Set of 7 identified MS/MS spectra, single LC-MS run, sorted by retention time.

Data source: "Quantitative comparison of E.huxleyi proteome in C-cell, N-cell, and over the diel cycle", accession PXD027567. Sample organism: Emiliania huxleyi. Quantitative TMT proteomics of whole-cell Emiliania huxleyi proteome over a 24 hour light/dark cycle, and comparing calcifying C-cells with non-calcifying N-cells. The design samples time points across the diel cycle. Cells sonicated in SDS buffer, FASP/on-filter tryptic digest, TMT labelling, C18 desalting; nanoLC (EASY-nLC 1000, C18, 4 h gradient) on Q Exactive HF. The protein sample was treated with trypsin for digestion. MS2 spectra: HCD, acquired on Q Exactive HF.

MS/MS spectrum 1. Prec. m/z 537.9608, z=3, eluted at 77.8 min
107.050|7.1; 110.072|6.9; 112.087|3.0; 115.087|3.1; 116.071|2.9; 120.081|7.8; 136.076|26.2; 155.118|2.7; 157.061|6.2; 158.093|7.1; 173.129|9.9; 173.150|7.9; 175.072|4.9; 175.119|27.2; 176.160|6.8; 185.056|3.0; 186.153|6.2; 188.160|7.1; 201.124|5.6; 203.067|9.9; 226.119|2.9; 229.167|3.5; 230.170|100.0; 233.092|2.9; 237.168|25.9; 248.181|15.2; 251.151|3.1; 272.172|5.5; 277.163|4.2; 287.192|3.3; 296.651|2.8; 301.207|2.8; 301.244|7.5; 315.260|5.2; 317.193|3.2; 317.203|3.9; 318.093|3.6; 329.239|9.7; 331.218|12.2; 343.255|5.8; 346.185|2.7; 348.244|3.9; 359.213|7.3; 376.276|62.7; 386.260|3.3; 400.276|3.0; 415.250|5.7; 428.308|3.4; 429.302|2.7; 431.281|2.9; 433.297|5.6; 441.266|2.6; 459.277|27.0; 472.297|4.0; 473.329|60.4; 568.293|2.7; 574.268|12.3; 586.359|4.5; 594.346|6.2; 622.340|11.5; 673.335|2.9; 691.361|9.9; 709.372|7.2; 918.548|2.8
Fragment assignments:
mz,ion
376.276,y1
473.329,y2
237.168,y2++
331.218,b1
459.277,b2
622.340,b3
709.372,b4
568.293,y8-H2O++
441.266,b2-H2O
691.361,b4-H2O
431.281,a2
594.346,a3
173.129,internal-SL-CO
175.072,internal-SD-CO
185.056,internal-SD-H2O
201.124,internal-SL
203.067,internal-SD
318.093,internal-SDD
136.076,Imm-Y
230.170,tag ion
First choice: [TMT6plex]-TQYSLSDDPK[TMT6plex] [secure, 99%]
Modifications: a TMT 6/10/11-plex tag on the N-terminus and a TMT 6/10/11-plex tag on K10 | Bond coverage: 6 of 9 | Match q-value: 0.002

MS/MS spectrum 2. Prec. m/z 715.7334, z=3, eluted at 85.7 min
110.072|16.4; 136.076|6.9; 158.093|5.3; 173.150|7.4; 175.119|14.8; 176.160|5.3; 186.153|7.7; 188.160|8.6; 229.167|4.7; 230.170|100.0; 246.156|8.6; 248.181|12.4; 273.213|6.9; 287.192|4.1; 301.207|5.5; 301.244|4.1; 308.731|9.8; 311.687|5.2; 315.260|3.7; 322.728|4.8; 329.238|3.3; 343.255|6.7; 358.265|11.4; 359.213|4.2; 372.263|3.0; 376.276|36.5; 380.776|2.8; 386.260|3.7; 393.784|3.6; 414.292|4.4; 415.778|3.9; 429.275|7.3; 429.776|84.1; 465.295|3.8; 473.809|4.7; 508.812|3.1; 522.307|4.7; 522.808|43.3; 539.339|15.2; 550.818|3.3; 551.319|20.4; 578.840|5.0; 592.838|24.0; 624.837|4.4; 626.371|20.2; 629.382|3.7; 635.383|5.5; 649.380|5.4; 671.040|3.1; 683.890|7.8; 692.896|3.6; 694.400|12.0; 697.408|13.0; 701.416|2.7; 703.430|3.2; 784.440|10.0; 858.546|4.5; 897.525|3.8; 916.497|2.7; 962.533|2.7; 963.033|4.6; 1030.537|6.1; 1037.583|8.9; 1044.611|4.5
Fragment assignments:
mz,ion
376.276,y1
539.339,y2
626.371,y3
697.408,y4
784.440,y5
897.525,y6
287.192,b1
322.728,b2++
372.263,b3++
858.546,b4
429.776,b4++
465.295,b5++
1044.611,b6
522.808,b6++
551.319,b7++
624.837,b8++
358.265,y1-H2O
1037.583,y8-CH4SO
694.400,precursor-CH4SO+++
136.076,Imm-Y
230.170,tag ion
First choice: [TMT6plex]-GK[TMT6plex]VDADGM[Oxidation]LSASYK[TMT6plex] [secure, 99%]
Modifications: a TMT 6/10/11-plex tag on the N-terminus, a TMT 6/10/11-plex tag on K2, oxidation on M8 and a TMT 6/10/11-plex tag on K14 | Bond coverage: 13 of 13 | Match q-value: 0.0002

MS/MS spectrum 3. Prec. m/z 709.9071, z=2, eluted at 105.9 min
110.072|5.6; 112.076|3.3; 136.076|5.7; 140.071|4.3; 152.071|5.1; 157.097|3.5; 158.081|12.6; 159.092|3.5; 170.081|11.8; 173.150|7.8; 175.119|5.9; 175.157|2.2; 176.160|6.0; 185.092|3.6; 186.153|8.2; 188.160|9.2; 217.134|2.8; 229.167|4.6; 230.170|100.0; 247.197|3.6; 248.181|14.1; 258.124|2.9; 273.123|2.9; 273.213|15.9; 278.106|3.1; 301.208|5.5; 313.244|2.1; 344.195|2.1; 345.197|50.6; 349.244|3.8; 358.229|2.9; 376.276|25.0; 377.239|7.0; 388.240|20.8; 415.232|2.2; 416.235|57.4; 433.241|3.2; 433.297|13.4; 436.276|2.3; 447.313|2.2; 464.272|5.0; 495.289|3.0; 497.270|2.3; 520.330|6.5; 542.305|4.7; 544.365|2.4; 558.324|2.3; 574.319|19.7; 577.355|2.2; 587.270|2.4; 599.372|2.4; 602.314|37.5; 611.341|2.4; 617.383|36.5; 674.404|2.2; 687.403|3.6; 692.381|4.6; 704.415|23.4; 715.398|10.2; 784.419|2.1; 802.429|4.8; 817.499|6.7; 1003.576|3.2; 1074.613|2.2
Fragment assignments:
mz,ion
376.276,y1
433.297,y2
520.330,y3
617.383,y4
704.415,y5
817.499,y6
1003.576,y7
1074.613,y8
345.197,b1
416.235,b2
602.314,b3
715.398,b4
802.429,b5
599.372,y4-H2O
344.195,y5-NH3++
784.419,b5-H2O
388.240,a2
574.319,a3
687.403,a4
157.097,internal-SP-CO
185.092,internal-SP
258.124,internal-AW
159.092,Imm-W
230.170,tag ion
First choice: [TMT6plex]-DAWISPSGK[TMT6plex] [secure, 99%]
Modifications: a TMT 6/10/11-plex tag on the N-terminus and a TMT 6/10/11-plex tag on K9 | Bond coverage: 8 of 8 | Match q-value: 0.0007 | From protein: hydroxymethylbilane synthase (EMIHUDRAFT_423968, R1D641)

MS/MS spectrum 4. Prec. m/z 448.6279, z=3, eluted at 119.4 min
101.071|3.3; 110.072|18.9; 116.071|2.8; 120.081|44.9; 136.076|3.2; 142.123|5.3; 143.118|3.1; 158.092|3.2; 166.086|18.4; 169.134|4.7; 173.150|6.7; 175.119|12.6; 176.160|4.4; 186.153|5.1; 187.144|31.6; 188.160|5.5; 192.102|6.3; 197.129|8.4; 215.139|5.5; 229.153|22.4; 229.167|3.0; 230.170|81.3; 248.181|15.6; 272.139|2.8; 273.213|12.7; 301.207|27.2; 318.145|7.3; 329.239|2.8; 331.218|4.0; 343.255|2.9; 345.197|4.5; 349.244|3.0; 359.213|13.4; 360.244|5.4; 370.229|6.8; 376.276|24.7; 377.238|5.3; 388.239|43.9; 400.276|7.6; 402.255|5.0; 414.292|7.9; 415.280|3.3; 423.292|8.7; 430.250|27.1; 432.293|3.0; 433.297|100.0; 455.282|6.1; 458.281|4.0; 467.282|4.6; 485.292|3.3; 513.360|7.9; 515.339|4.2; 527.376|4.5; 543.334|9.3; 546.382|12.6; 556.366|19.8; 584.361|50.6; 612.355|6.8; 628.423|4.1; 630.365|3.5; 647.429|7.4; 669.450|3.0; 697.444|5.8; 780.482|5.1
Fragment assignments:
mz,ion
376.276,y1
433.297,y2
546.382,y3
647.429,y4
301.207,b1
388.239,b2
485.292,b3
584.361,b4
697.444,b5
370.229,b2-H2O
467.282,b3-H2O
780.482,b6-H2O
273.213,a1
360.244,a2
556.366,a4
669.450,a5
230.170,tag ion
First choice: [TMT6plex]-ASPVITIGK[TMT6plex] [secure, 99%]
Modifications: a TMT 6/10/11-plex tag on the N-terminus and a TMT 6/10/11-plex tag on K9 | Bond coverage: 8 of 8 | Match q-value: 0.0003 | From protein: Proteasome subunit beta (EHUX00137_LOCUS709, A0A6S9XP14)

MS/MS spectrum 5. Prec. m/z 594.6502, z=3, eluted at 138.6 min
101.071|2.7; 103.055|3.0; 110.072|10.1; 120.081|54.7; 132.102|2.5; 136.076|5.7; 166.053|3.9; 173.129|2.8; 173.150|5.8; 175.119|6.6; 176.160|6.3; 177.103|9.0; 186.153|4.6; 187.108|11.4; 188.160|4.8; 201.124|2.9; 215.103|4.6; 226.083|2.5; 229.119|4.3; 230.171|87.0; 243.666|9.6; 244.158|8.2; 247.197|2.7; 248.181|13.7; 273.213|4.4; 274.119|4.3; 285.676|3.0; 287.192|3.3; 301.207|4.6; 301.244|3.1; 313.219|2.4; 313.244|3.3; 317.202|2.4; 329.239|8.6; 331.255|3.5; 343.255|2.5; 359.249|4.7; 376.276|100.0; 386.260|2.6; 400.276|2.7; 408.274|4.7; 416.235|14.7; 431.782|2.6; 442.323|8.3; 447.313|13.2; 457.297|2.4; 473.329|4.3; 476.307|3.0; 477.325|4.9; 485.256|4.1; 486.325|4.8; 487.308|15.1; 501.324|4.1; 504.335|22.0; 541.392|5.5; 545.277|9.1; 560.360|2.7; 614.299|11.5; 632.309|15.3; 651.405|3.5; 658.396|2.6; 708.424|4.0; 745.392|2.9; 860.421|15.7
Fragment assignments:
mz,ion
376.276,y1
504.335,y2
651.405,y3
708.424,y4
301.207,b1
416.235,b2
545.277,b3
632.309,b4
745.392,b5
860.421,b6
359.249,y1-NH3
486.325,y2-H2O
487.308,y2-NH3
244.158,y2-NH3++
614.299,b4-H2O
273.213,a1
173.129,internal-SL-CO
187.108,internal-DV-CO
201.124,internal-SL
215.103,internal-DV
229.119,internal-LD
101.071,Imm-Q
120.081,Imm-F
230.171,tag ion
First choice: [TMT6plex]-ADESLDVDGFQK[TMT6plex] [secure, 99%]
Modifications: a TMT 6/10/11-plex tag on the N-terminus and a TMT 6/10/11-plex tag on K12 | Bond coverage: 10 of 11 | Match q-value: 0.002

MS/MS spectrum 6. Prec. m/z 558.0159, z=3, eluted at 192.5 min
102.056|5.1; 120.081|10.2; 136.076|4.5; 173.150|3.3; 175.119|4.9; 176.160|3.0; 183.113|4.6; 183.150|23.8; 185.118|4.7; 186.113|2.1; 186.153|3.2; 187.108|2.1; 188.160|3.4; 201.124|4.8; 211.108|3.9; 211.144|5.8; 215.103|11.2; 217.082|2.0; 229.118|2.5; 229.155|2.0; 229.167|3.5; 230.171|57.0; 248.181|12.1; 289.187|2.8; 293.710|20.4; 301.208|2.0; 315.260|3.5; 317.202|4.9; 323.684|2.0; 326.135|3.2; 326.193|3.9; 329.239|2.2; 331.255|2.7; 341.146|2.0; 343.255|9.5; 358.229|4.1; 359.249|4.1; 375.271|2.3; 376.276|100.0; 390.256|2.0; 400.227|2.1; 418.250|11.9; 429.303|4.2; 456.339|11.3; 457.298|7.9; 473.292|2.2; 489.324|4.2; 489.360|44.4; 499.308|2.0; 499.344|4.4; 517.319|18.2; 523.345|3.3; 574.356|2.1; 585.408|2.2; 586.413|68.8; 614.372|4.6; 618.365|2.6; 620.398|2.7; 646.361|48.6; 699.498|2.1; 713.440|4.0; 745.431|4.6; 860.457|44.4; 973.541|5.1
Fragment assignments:
mz,ion
376.276,y1
489.360,y2
586.413,y3
293.710,y3++
699.498,y4
317.202,b1
418.250,b2
517.319,b3
646.361,b4
745.431,b5
860.457,b6
973.541,b7
359.249,y1-NH3
499.308,b3-H2O
390.256,a2
489.324,a3
618.365,a4
183.113,internal-TV-H2O
183.150,internal-LP-CO
187.108,internal-VD-CO
201.124,internal-TV
211.108,internal-VE-H2O
211.144,internal-LP
215.103,internal-VD
229.118,internal-VE
102.056,Imm-E
230.171,tag ion
First choice: [TMT6plex]-STVEVDLLPLK[TMT6plex] [secure, 99%]
Modifications: a TMT 6/10/11-plex tag on the N-terminus and a TMT 6/10/11-plex tag on K11 | Bond coverage: 10 of 10 | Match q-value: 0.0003 | From protein: Guanylate kinase-like domain-containing protein (EMIHUDRAFT_449943, R1F526)

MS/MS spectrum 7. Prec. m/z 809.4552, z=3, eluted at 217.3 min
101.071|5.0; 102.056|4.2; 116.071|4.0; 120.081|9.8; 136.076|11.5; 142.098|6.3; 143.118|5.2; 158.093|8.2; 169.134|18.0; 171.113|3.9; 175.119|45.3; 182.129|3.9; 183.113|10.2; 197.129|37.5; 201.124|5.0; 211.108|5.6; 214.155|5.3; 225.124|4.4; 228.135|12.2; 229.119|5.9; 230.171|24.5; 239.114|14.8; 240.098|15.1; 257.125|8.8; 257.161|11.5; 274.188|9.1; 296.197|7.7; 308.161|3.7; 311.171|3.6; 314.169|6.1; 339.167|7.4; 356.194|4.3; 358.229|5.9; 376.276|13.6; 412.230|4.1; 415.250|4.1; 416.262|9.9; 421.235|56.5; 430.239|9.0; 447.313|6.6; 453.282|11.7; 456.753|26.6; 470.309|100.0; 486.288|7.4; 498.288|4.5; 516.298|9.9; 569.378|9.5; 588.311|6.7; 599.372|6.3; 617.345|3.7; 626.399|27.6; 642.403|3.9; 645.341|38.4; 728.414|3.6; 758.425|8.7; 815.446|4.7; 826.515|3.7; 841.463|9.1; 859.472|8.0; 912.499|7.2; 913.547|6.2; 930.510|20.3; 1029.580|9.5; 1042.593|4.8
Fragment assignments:
mz,ion
175.119,y1
274.188,y2
470.309,y4
569.378,y5
626.399,y6
826.515,y8
913.547,y9
1042.593,y10
358.229,b2
415.250,b3
516.298,b4
645.341,b5
758.425,b6
859.472,b7
930.510,b8
1029.580,b9
158.093,y1-NH3
257.161,y2-NH3
453.282,y4-NH3
498.288,b4-H2O
841.463,b7-H2O
912.499,b8-H2O
617.345,a5
143.118,internal-AV-CO
169.134,internal-VP-CO
171.113,internal-AV
183.113,internal-SL-H2O
197.129,internal-VP
201.124,internal-SL
211.108,internal-VE-H2O
228.135,internal-VQ
229.119,internal-VE
257.125,internal-QQ
296.197,internal-VPV
356.194,internal-VQQ
101.071,Imm-Q
102.056,Imm-E
230.171,tag ion
First choice: [TMT6plex]-GAGTELTAVQQVESSLGVPVVR [secure, 99%]
Modifications: a TMT 6/10/11-plex tag on the N-terminus | Bond coverage: 16 of 21 | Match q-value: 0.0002